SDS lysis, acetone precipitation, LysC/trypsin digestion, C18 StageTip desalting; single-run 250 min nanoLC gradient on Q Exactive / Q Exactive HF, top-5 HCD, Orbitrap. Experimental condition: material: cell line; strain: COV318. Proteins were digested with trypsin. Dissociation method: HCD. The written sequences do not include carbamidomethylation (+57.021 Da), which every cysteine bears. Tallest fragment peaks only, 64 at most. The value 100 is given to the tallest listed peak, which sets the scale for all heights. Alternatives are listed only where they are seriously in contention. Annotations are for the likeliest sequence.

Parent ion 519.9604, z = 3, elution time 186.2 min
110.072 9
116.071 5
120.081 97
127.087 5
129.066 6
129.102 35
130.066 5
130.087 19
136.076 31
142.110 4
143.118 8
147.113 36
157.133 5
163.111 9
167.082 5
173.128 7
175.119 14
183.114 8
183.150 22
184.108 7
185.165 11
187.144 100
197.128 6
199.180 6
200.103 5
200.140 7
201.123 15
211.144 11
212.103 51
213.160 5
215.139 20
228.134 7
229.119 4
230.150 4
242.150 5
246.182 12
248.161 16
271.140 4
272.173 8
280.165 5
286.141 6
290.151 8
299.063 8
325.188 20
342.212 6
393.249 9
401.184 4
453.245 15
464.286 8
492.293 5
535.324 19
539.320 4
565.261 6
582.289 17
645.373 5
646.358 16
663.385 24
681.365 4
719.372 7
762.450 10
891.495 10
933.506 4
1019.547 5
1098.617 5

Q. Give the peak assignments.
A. 147.113: y1, 246.182: y2, 393.249: y3, 197.128: y3^2+, 464.286: y4, 535.324: y5, 663.385: y6, 762.450: y7, 891.495: y8, 1019.547: y9, 215.139: b2, 539.320: b5, 129.102: y1-18, 130.087: y1-17, 646.358: y6-17, 187.144: a2, 183.150: internal LP-28, 184.108: internal PN-28, 200.103: internal QA, 200.140: internal NI-28, 201.123: internal EV-28, 211.144: internal LP, 212.103: internal PN, 228.134: internal NI, 229.119: internal EV, 242.150: internal IQ, 271.140: internal QAA, 290.151: internal AAF, 325.188: internal LPN, 453.245: internal PNIQ, 582.289: internal PNIQE, 120.081: imm. F

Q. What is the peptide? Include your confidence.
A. TLPNIQEVQAAFVK
Confidence in the match: 0.99

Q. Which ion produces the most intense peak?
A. The peak at m/z 187.144 is the ion a2, which here means the first 2 residues (TL), charge 1+, minus CO.

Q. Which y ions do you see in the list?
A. y1, y2, y3, y4, y5, y6, y7, y8 and y9.